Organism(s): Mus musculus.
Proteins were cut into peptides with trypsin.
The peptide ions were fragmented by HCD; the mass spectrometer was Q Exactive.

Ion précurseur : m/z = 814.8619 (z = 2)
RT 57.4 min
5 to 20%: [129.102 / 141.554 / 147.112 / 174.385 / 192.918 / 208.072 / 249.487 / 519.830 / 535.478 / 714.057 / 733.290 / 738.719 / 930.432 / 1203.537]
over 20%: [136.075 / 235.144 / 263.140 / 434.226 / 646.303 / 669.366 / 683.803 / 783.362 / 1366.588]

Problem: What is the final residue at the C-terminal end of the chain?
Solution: Lysine, symbol K.

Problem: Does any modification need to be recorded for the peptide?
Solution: Nope.

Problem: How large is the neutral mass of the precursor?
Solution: The calculation (m/z − 1.00728) × 2 returns 1627.709 Da.

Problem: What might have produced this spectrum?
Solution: YVYDSAFHPDTGEK
Estimated confidence: confident

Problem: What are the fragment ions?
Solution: y1 +K (147.112) | y4 +TGE (434.226) | y6 +PD (646.303) | y7 +H (783.362) | y8 +F (930.432) | y11 +DSA (1203.537) | y12 +Y (1366.588) | y12²⁺ (683.803) | b2 +YV (263.140) | y1-H2O (129.102) | a2 (235.144) | Imm-Y (136.075)

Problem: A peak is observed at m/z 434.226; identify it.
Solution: That peak, m/z 434.226, is y4: the last 4 residues (TGEK), charge 1+.